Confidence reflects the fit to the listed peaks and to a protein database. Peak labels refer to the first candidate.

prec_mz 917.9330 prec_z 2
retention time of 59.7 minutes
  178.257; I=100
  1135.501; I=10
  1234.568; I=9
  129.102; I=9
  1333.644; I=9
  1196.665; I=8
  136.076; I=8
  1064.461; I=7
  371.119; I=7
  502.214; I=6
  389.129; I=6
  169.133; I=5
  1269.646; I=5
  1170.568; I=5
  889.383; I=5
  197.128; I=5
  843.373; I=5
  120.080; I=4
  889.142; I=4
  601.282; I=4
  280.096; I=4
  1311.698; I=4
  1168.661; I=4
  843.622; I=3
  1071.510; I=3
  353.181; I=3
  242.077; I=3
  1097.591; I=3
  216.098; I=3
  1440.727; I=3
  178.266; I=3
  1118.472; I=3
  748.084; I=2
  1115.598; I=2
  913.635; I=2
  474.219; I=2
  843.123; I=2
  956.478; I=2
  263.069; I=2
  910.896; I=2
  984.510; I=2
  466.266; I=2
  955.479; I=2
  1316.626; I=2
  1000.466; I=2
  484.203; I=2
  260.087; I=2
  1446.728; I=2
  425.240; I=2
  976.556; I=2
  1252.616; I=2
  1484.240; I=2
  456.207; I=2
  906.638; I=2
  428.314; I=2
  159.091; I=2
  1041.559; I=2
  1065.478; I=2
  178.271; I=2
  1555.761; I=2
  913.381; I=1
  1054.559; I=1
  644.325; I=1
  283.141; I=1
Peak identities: y(2) +M[Oxidation]N (280.10); y(9) (1064.46); y(10) +A (1135.50); y(11) +V (1234.57); y(12) +V (1333.64); y(13) +I (1446.73); b(3) +DGS (260.09); b(4) +E (389.13); b(5) +I (502.21); b(6) +V (601.28); b(10) (984.51); b(11) +L (1097.59); b(12) +V (1196.67); b(13) +D (1311.70); b(14) +E (1440.73); b(15) +D (1555.76); y(2)-64 (216.10); y(2)-17 (263.07); y(9)-64 (1000.47); y(10)-64 (1071.51); y(10)-17 (1118.47); y(11)-64 (1170.57); y(12)-64 (1269.65); y(12)-17 (1316.63); b(3)-18 (242.08); b(4)-18 (371.12); b(5)-18 (484.20); a(5) (474.22); a(12) (1168.66)
Plausible peptides:
1. DGSEIVVAGRLVDEDM[Oxidation]N	0.99
Calculated monoisotopic mass: 1833.8415 Da
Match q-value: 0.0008
Source protein: Inter-alpha-trypsin inhibitor heavy chain H3 (ITIH3, Q06033)
Species: Homo sapiens
Stretches of unproven order: D1-S3, G9-R10, M16-N17

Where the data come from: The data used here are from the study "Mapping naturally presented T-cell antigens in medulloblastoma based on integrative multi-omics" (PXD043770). Species of origin: Homo sapiens. The sample: material: brain tumor tissue; clinical group: medulloblastoma; extract: HLA class II immunoprecipitation (Tü39 and L243). No digest: the peptides were measured without adding a protease. Fragmentation: HCD; instrument: Orbitrap Fusion Lumos.